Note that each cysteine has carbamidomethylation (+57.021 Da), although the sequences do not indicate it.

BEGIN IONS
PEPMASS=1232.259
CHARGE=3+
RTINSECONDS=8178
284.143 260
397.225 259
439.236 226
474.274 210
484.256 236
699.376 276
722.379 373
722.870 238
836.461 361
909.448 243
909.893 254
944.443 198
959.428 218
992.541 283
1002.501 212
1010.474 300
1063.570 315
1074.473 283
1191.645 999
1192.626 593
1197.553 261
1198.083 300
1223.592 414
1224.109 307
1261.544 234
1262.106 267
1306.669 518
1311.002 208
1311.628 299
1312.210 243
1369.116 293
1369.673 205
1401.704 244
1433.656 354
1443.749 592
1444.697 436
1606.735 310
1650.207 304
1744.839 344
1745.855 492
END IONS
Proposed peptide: LPWSCSVEDVQNFLSDCTIHDGAAGVHFIYTR
Match confidence: highly likely
Formula: C163H240N44O51S2 | Bond coverage: 13 of 31 | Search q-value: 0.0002 | Source protein: Heterogeneous nuclear ribonucleoprotein F (HNRNPF, P52597) | Position in protein: 18-49
Assigned peaks: 439.236 y3, 699.376 y5, 992.541 y8, 1063.570 y9, 1191.645 y11, 1306.669 y12, 909.448 y16++, 1010.474 y18++, 1197.553 y21++, 397.225 b3, 484.256 b4, 959.428 b8, 1074.473 b9

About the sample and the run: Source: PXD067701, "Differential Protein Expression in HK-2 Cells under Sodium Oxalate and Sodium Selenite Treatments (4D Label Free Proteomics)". The sample derives from Homo sapiens. Conditions of this sample: strain: HK-2; material: cells; treatment: sodium oxalate. The sample was digested using trypsin. The peptide ions were fragmented by HCD; the mass spectrometer was Q Exactive.